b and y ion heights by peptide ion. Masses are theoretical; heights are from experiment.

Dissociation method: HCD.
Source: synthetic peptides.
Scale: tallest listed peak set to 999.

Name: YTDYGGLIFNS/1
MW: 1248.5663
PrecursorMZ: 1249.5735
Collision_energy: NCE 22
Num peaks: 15
367.161 40 y3
380.145 10 b3
480.245 40 y4
543.209 10 b4
593.329 40 y5
600.230 20 b5
650.351 60 y6
657.251 50 b6
707.372 120 y7
770.336 639 b7
870.436 100 y8
883.420 999 b8
985.463 90 y9
1030.488 460 b9
1144.531 290 b10

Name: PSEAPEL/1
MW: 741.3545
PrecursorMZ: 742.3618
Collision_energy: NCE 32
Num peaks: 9
132.102 10 y1
185.092 220 b2
261.145 50 y2
314.135 370 b3
358.197 999 y3
385.172 490 b4
429.234 140 y4
482.225 60 b5
611.267 60 b6

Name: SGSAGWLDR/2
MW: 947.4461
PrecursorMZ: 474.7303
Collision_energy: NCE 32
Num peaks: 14
145.061 190 b2
175.119 280 y1
232.093 180 b3
290.146 110 y2
295.158 20 y4++
303.130 20 b4
359.188 10 y6++
360.151 20 b5
403.230 280 y3
589.309 300 y4
646.331 999 y5
717.368 300 y6
804.400 180 y7
861.421 60 y8

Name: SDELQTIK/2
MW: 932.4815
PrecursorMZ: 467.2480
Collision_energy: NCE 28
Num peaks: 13
147.113 230 y1
203.066 779 b2
260.197 100 y2
332.109 330 b3
361.245 270 y3
423.732 20 y7++
445.193 60 b4
489.303 350 y4
573.251 10 b5
602.387 629 y5
674.299 20 b6
731.430 999 y6
846.457 240 y7

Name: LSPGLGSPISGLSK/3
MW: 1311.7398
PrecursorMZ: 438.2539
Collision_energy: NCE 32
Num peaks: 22
147.113 190 y1
201.123 390 b2
234.145 170 y2
246.145 60 y5++
298.176 70 b3
347.229 50 y3
351.213 280 y7++
355.198 130 b4
404.250 240 y4
468.282 70 b5
491.282 999 y5
508.293 20 y11++
525.303 100 b6
556.819 70 y12++
604.366 180 y6
612.335 180 b7
701.419 310 y7
709.388 30 b8
788.451 50 y8
845.473 120 y9
958.557 50 y10
1015.578 100 y11

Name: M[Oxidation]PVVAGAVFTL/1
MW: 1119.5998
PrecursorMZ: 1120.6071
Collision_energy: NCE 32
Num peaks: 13
233.150 30 y2
245.095 559 b2
344.164 999 b3
380.218 40 y3
443.232 719 b4
514.269 410 b5
571.291 260 b6
642.328 649 b7
678.382 10 y7
741.396 280 b8
777.451 20 y8
888.465 40 b9
989.512 10 b10

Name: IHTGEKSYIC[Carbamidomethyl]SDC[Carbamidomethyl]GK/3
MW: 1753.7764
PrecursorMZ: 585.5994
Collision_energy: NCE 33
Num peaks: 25
147.113 87 y1
204.134 137 y2
251.150 937 b2
352.198 87 b3
363.631 75 y6++
364.165 462 y3
420.173 37 y7++
458.730 50 b8++
479.192 125 y4
515.272 12 b9++
538.262 50 b5
566.224 375 y5
609.268 137 y10++
673.789 37 y11++
696.317 25 b12++
702.300 175 y12++
726.255 999 y6
752.824 812 y13++
821.353 87 y14++
839.339 400 y7
916.452 62 b8
1002.402 187 y8
1029.536 12 b9
1089.434 300 y9
1217.529 37 y10

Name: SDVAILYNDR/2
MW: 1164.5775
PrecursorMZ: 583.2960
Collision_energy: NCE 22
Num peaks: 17
175.119 40 y1
203.066 130 b2
290.146 30 y2
302.135 589 b3
373.172 849 b4
397.214 50 y6++
404.189 190 y3
432.732 20 y7++
482.267 120 y8++
486.256 529 b5
567.252 829 y4
599.340 190 b6
680.336 999 y5
762.403 20 b7
793.420 460 y6
864.457 380 y7
963.526 50 y8

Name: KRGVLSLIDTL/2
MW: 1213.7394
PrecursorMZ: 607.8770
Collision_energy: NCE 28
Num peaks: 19
132.102 80 y1
233.150 470 y2
285.203 20 b2
321.208 10 b6++
348.177 120 y3
377.750 210 b7++
434.292 260 b8++
441.293 40 b4
461.261 40 y4
491.806 999 b9++
542.330 549 b10++
554.377 120 b5
574.345 20 y5
641.409 60 b6
661.377 10 y6
754.493 280 b7
867.577 370 b8
982.604 290 b9
1083.652 30 b10

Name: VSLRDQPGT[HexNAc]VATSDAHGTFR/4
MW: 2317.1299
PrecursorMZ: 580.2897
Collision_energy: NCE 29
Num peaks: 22
175.119 120 y1
187.108 50 b2
309.161 220 y5++
344.680 270 y6++
402.193 50 y7++
423.235 40 y3
427.230 110 b8++
445.709 130 y8++
480.257 500 y4
496.233 450 y9++
531.752 599 y10++
581.286 999 y11++
617.315 440 y5
688.353 290 y6
699.378 559 b6
803.379 330 y7
853.453 240 b8
890.411 460 y8
991.459 689 y9
1062.496 589 y10
1161.565 140 y11
1428.733 40 b12

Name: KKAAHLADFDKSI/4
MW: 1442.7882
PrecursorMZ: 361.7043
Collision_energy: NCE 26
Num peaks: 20
110.071 100 imm H
129.102 739 b2++
132.102 90 y1
219.134 60 y2
231.632 20 y4++
257.197 20 b2
268.669 130 b5++
279.164 40 b8+++
305.166 30 y5++
325.211 170 b6++
347.229 240 y3
360.729 140 b7++
418.243 999 b8++
438.238 250 b12+++
462.256 330 y4
491.777 100 b9++
536.330 190 b5
549.291 70 b10++
609.324 60 y5
613.338 30 b11++

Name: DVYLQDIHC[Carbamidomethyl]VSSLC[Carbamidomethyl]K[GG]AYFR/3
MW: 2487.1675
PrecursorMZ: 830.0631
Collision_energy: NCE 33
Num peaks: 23
175.119 370 y1
215.103 609 b2
243.129 180 y3++
322.187 160 y2
378.166 769 b3
479.732 230 y6++
485.251 350 y3
491.250 160 b4
536.274 160 y7++
556.288 390 y4
798.426 480 y5
821.385 949 y12++
877.927 300 y13++
935.440 420 y14++
958.456 779 y6
999.470 390 y15++
1056.012 719 y16++
1071.540 150 y7
1137.543 629 y17++
1158.572 490 y8
1245.604 999 y9
1344.673 370 y10
1504.703 599 y11

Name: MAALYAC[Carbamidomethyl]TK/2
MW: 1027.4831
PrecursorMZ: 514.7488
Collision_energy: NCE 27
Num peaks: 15
147.113 40 y1
203.085 549 b2
248.160 30 y2
274.122 450 b3
378.191 20 y6++
387.206 60 b4
408.191 90 y3
413.710 20 y7++
449.229 20 y8++
479.228 220 y4
550.269 20 b5
642.292 629 y5
755.376 380 y6
826.413 999 y7
897.450 500 y8

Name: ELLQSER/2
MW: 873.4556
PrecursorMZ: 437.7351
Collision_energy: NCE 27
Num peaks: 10
175.119 120 y1
243.134 280 b2
260.130 60 y4++
304.162 80 y2
316.672 250 y5++
356.218 20 b3
391.194 939 y3
519.252 999 y4
632.336 799 y5
745.420 30 y6